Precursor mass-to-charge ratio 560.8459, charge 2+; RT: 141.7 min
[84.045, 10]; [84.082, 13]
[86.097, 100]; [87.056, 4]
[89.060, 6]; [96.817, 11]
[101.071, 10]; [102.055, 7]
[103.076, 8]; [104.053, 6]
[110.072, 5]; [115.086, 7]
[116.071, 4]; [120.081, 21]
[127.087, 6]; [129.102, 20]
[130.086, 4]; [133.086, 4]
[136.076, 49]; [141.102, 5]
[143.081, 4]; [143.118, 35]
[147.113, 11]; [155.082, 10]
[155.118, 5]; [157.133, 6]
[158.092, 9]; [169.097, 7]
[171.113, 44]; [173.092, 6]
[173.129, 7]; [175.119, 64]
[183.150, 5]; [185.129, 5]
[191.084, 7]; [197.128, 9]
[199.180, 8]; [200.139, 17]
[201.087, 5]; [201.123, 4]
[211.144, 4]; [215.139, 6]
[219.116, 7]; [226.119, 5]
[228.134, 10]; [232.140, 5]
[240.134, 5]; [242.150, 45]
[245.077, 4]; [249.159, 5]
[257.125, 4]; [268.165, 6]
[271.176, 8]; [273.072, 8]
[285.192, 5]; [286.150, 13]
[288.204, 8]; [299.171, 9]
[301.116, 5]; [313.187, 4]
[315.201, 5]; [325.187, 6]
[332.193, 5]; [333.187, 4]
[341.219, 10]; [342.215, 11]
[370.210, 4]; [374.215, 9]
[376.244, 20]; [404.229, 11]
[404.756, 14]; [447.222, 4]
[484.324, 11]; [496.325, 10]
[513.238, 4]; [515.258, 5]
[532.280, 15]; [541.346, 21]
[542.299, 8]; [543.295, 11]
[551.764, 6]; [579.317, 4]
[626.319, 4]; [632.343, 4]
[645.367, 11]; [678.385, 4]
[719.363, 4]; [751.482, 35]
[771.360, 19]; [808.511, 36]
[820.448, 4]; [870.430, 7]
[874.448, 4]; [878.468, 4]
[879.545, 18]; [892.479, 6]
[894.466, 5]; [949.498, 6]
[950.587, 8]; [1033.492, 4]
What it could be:
1. GLAAGPLGPVIR	near certain
Elemental formula: C51H89N15O13; Calculated mass: 1119.6764 Da; Share of listed intensity explained: 51%; Bonds covered: 8 of 11
Annotation: imm. L/I (86.10) | int AA-28 (115.09) | int GP-28 (127.09) | int AA (143.08) | a(2) (143.12) | int GP (155.08) | int LA-28 (157.13) | y(1)-17 (158.09) | b(2) (171.11) | y(1) (175.12) | int PL-28 (183.15) | int LA (185.13) | int PV (197.13) | int PL (211.14) | int AGP (226.12) | b(3) (242.15) | int GPL (268.17) | y(2)-17 (271.18) | a(4) (285.19) | y(2) (288.20) | b(4) (313.19) | int GPLG (325.19) | a(5) (342.22) | b(5) (370.21) | y(7)^2 (376.24) | y(8)^2 (404.76) | y(4) (484.32) | y(5) (541.35) | y(7) (751.48) | y(8) (808.51) | y(9) (879.55) | y(10) (950.59)

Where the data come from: Proteins extracted in 2% SDC with sonication, reduced, alkylated and digested twice with trypsin, desalted on C18 tips; label-free reverse-phase nanoLC (180 min gradient) on a Q Exactive Plus, positive mode, top-10 HCD. Experimental condition: organism: Synechococcus; treatment: uninfected. The protease here was trypsin. The experiment used HCD for fragmentation.